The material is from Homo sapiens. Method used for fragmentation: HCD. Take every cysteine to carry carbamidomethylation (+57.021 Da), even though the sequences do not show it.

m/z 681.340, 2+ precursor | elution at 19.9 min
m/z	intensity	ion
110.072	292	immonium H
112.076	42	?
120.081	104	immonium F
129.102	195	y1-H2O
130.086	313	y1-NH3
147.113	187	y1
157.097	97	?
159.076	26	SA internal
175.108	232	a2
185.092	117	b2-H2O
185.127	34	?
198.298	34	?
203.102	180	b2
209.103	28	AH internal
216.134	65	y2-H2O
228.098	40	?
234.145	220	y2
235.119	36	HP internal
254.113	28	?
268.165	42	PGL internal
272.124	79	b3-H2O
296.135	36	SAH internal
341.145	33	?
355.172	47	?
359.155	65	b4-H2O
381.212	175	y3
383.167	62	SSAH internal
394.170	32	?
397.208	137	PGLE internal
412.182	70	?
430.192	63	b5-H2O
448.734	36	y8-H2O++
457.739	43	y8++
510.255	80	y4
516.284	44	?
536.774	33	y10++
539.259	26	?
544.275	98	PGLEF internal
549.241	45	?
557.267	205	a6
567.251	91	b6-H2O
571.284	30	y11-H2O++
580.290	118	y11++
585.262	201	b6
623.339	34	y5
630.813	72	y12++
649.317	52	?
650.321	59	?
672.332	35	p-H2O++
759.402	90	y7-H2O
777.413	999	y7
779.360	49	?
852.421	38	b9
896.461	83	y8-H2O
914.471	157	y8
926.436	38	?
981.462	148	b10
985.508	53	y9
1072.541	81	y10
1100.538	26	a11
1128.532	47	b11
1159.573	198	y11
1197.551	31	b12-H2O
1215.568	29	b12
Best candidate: TTSSAHPGLEFSK
Confidence: almost certain
Modified residues: none; Explained intensity: 88%; Bonds covered: 11 of 12; Protein: FAST kinase domain-containing protein 5, mitochondrial (FASTKD5, Q7L8L6); Taxon: Homo sapiens; Measured neutral mass: 1360.665 Da; Order not shown by the fragments: P7-G8